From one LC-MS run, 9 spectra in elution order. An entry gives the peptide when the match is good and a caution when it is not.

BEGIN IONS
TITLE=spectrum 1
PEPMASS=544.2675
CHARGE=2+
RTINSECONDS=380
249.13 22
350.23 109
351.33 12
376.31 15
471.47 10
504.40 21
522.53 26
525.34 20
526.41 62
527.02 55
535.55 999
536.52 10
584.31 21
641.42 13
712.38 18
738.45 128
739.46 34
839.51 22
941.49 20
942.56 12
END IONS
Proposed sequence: [-17.0265]-QHTPHQTQK
Confidence in the match: almost certain
Mass error: -0.2 ppm; Observed mass: 1086.520 Da
Fragment matches: 249.13 b_2, 350.23 b_3, 351.33 b_3 iso1, 376.31 y_3, 504.40 y_4, 535.55 precursor-H2O²⁺, 584.31 b_5, 712.38 b_6, 738.45 y_6, 739.46 y_6 iso1, 839.51 y_7, 941.49 b_8, 942.56 b_8 iso1

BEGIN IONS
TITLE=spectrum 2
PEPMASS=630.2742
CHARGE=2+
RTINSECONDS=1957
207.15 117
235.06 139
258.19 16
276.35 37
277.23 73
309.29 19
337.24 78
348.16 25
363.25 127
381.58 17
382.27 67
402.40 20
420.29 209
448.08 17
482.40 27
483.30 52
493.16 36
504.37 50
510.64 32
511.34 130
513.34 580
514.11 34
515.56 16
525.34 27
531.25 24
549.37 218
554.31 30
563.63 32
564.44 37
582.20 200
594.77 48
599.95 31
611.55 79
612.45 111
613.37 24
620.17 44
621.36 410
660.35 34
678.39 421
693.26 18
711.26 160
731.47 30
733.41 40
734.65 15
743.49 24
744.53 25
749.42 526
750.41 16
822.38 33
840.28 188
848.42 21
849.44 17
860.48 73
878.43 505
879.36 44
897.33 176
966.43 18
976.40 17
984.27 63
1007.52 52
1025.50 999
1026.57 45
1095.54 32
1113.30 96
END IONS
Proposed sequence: AYFEAEEGSEK
Confidence in the match: almost certain
Mass error: -1.2 ppm; Observed mass: 1258.534 Da
Fragment matches: 207.15 a_2, 235.06 b_2, 276.35 y_2, 363.25 y_3, 382.27 b_3, 420.29 y_4, 483.30 a_4, 493.16 b_4-H2O, 511.34 b_4, 513.34 y_9²⁺, 531.25 y_5-H2O, 549.37 y_5, 554.31 a_5, 564.44 b_5-H2O, 582.20 b_5, 594.77 y_10²⁺, 621.36 precursor-H2O²⁺, 660.35 y_6-H2O, 678.39 y_6, 711.26 b_6, 731.47 y_7-H2O, 749.42 y_7, 750.41 y_7 iso1, 822.38 b_7-H2O, 840.28 b_7, 860.48 y_8-H2O, 878.43 y_8, 897.33 b_8, 966.43 b_9-H2O, 984.27 b_9, 1007.52 y_9-H2O, 1025.50 y_9, 1026.57 y_9 iso1, 1095.54 b_10-H2O, 1113.30 b_10

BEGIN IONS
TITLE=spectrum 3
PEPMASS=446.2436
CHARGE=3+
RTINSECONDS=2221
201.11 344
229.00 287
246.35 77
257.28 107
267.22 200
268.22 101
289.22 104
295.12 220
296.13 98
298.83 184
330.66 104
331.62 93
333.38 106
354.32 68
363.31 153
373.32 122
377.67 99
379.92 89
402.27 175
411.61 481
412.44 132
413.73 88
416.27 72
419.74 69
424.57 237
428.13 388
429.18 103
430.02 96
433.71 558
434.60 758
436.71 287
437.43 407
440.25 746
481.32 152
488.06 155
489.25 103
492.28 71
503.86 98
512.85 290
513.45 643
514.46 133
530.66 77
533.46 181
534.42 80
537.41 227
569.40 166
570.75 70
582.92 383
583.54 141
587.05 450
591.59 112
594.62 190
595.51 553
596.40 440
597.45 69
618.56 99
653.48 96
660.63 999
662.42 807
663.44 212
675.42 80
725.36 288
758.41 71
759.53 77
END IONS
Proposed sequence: QAIEGIENHVVK
Confidence in the match: almost certain
Mass error: -4.3 ppm; Observed mass: 1335.709 Da
Fragment matches: 246.35 y_2, 295.12 b_3-H2O, 354.32 y_6-H2O²⁺, 363.31 y_6²⁺, 428.13 b_8²⁺, 440.25 precursor-H2O³⁺, 481.32 b_5-H2O, 512.85 y_9²⁺, 569.40 y_10²⁺, 725.36 y_6

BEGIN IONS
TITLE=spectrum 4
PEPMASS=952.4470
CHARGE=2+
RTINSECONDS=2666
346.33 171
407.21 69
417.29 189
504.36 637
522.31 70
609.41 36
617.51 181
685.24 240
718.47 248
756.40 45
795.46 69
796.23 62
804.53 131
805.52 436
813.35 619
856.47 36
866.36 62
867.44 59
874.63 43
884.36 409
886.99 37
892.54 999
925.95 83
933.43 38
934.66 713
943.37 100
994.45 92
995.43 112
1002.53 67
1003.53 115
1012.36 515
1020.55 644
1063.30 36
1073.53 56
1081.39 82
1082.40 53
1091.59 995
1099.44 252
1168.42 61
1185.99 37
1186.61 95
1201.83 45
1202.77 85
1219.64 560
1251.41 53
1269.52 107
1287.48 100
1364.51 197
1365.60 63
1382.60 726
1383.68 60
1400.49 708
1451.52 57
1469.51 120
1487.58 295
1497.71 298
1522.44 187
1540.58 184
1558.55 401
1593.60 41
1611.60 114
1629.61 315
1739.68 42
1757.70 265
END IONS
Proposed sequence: MFQDYQAQSSTLSAAQK
Confidence in the match: almost certain
Mass error: +0.7 ppm; Observed mass: 1902.879 Da
Fragment matches: 346.33 y_3, 407.21 b_3, 417.29 y_4, 504.36 y_5, 522.31 b_4, 617.51 y_6, 685.24 b_5, 718.47 y_7, 795.46 b_6-H2O, 804.53 y_15-H2O²⁺, 805.52 y_8, 813.35 b_6, 856.47 a_7, 866.36 b_7-H2O, 874.63 y_9-H2O, 884.36 b_7, 886.99 y_16²⁺, 892.54 y_9, 943.37 precursor-H2O²⁺, 994.45 b_8-H2O, 995.43 b_8-NH3, 1002.53 y_10-H2O, 1003.53 y_10-NH3, 1012.36 b_8, 1020.55 y_10, 1073.53 y_11-H2O, 1081.39 b_9-H2O, 1091.59 y_11, 1099.44 b_9, 1168.42 b_10-H2O, 1186.61 b_10, 1219.64 y_12, 1269.52 b_11-H2O, 1287.48 b_11, 1382.60 y_13, 1400.49 b_12, 1469.51 b_13-H2O, 1487.58 b_13, 1497.71 y_14, 1540.58 b_14-H2O, 1558.55 b_14, 1611.60 b_15-H2O, 1629.61 b_15, 1739.68 b_16-H2O, 1757.70 b_16

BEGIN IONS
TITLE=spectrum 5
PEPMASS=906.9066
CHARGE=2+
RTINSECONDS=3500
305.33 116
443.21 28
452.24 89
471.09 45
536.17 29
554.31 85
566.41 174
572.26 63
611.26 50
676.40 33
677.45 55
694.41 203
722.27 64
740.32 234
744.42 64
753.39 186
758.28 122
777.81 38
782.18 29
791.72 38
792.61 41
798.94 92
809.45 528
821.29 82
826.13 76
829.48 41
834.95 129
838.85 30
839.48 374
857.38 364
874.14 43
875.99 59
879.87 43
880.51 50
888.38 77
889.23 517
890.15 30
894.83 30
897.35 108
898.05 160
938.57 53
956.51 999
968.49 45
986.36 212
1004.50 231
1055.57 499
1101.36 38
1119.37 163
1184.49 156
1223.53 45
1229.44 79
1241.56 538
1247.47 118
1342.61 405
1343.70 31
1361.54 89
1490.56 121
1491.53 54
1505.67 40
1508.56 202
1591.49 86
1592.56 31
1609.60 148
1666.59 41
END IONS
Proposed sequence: GSYYTGEVFDQNFTGK
Confidence in the match: almost certain
Mass error: -0.9 ppm; Observed mass: 1811.799 Da
Fragment matches: 305.33 y_3, 443.21 a_4, 452.24 y_4, 471.09 b_4, 554.31 b_5-H2O, 566.41 y_5, 572.26 b_5, 611.26 b_6-H2O, 676.40 y_6-H2O, 677.45 y_6-NH3, 694.41 y_6, 740.32 b_7-H2O, 744.42 y_13-H2O²⁺, 753.39 y_13²⁺, 758.28 b_7, 809.45 y_7, 829.48 a_8, 834.95 y_14²⁺, 839.48 b_8-H2O, 857.38 b_8, 898.05 precursor-H2O²⁺, 938.57 y_8-H2O, 956.51 y_8, 986.36 b_9-H2O, 1004.50 b_9, 1055.57 y_9, 1101.36 b_10-H2O, 1119.37 b_10, 1184.49 y_10, 1223.53 y_11-H2O, 1229.44 b_11-H2O, 1241.56 y_11, 1247.47 b_11, 1342.61 y_12, 1361.54 b_12, 1490.56 b_13-H2O, 1505.67 y_13, 1508.56 b_13, 1591.49 b_14-H2O, 1609.60 b_14, 1666.59 b_15

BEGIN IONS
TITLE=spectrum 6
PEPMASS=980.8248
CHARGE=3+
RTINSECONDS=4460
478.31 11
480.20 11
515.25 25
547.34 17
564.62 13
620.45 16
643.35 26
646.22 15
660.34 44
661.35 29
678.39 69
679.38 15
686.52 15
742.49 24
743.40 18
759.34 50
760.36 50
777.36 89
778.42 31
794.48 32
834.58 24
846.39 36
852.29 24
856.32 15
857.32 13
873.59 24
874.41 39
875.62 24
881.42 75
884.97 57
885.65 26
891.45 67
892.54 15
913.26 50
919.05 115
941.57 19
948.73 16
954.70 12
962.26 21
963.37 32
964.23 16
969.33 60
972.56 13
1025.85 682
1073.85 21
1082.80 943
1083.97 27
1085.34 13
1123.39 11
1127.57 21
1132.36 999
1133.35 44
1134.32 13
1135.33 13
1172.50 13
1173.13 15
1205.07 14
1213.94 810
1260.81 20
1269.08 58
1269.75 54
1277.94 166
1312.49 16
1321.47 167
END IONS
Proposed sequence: GELSQYVNPAINVAIEDGHVTLTENEK
Confidence in the match: almost certain
Mass error: +0.5 ppm; Observed mass: 2939.453 Da
Fragment matches: 515.25 b_5, 660.34 b_6-H2O, 678.39 b_6, 679.38 b_6 iso1, 759.34 b_7-H2O, 760.36 b_7-NH3, 777.36 b_7, 834.58 y_7, 874.41 b_8-NH3, 884.97 y_16²⁺, 891.45 b_8, 892.54 b_8 iso1, 919.05 y_25³⁺, 1025.85 y_19²⁺, 1082.80 y_20²⁺, 1127.57 y_10, 1132.36 y_21²⁺, 1213.94 y_22²⁺, 1277.94 y_23²⁺, 1321.47 y_24²⁺

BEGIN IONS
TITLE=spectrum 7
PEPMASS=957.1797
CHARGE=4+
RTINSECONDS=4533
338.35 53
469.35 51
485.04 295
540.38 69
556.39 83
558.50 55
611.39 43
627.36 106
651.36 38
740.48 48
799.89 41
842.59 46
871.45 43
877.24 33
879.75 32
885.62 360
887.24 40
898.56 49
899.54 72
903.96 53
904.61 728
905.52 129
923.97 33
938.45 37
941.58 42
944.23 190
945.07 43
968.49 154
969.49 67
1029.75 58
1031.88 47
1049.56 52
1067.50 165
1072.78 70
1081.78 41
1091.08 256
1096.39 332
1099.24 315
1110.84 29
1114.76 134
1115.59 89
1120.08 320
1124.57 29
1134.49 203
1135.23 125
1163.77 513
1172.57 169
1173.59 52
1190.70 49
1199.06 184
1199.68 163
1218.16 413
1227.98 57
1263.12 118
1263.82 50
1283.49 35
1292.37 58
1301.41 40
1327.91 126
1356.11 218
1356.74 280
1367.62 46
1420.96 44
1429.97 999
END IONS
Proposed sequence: AAAAGEHEEWSLDYPHFADVAEQEGFPMIAAM[+15.9949]YR
Confidence in the match: about even
Alternatives: AAAAGEHEEWSLDYPHFADVAEQEGFPM[+15.9949]IAAMYR - about even
The peaks do not settle the modification site.
Observed mass: 3824.690 Da
Fragment matches under the best match: 338.35 y_2, 485.04 y_8²⁺ or y_3, 556.39 y_4, 627.36 y_5, 651.36 y_11²⁺, 740.48 y_6, 871.45 y_7, 885.62 b_24³⁺, 904.61 b_25³⁺, 968.49 y_8, 969.49 y_8 iso1, 1049.56 b_19²⁺, 1067.50 b_29³⁺ or y_27-H2O³⁺, 1091.08 y_19-H2O²⁺ or b_30³⁺, 1099.24 b_20²⁺, 1114.76 b_31³⁺, 1115.59 y_9, 1134.49 b_21²⁺, 1163.77 b_32³⁺, 1172.57 y_10, 1173.59 y_10 iso1, 1199.06 b_22²⁺, 1218.16 b_33³⁺, 1263.12 b_23²⁺, 1327.91 b_24²⁺, 1356.11 b_25²⁺, 1367.62 b_13, 1429.97 b_26²⁺

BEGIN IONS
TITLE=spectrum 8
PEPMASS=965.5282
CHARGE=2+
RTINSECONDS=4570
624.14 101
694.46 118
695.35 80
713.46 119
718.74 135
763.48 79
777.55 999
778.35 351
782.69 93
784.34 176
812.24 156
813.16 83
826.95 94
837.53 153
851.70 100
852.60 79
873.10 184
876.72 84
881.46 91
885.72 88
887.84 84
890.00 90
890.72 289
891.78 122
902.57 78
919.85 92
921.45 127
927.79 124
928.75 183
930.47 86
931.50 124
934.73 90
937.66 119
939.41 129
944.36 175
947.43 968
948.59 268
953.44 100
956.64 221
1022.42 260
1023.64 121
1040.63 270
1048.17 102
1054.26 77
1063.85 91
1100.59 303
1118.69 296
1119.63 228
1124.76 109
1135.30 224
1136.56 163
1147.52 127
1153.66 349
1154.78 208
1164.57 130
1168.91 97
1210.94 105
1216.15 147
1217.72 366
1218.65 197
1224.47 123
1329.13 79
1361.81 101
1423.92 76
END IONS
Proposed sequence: EQINDIVDLIPVSYIAK
Confidence in the match: highly likely
Mass error: -2.1 ppm; Observed mass: 1929.042 Da
Fragment matches: 713.46 b_6, 777.55 y_7, 778.35 y_7 iso1, 890.72 y_8, 891.78 y_8 iso1, 956.64 precursor-H2O²⁺, 1040.63 b_9, 1118.69 y_10, 1119.63 y_10 iso1, 1136.56 b_10-NH3, 1153.66 b_10, 1154.78 b_10 iso1, 1217.72 y_11, 1218.65 y_11 iso1

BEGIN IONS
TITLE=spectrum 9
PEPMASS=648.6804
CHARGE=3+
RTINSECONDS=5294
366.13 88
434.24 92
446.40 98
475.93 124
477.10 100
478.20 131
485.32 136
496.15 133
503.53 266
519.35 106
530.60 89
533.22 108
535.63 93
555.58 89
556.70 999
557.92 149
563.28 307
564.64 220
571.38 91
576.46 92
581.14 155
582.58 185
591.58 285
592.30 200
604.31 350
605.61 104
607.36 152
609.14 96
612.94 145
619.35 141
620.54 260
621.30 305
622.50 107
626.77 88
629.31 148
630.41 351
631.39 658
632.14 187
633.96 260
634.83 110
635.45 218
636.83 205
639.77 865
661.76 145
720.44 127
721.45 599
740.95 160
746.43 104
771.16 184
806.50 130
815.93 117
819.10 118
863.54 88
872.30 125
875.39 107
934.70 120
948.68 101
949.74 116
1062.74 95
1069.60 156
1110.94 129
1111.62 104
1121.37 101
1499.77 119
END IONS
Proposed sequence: LSNAVDLNLELSATGLEGK
Confidence in the match: highly likely
Mass error: -0.9 ppm; Observed mass: 1943.019 Da
Fragment matches: 446.40 y_4, 485.32 b_5, 535.63 b_10²⁺, 592.30 b_11²⁺, 604.31 y_6, 635.45 b_12²⁺, 721.45 b_14²⁺, 740.95 b_15-H2O²⁺, 806.50 b_16²⁺ or y_16-H2O²⁺, 815.93 y_16²⁺, 875.39 y_9, 1069.60 b_10

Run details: The specimen is from Bacteroides thetaiotaomicron. Conditions of this sample: strain: 3731. Peptides were produced with trypsin as the protease. The instrument was LTQ Orbitrap Classic, and the fragmentation method was CID. Fragment m/z values are accurate only to about 0.5.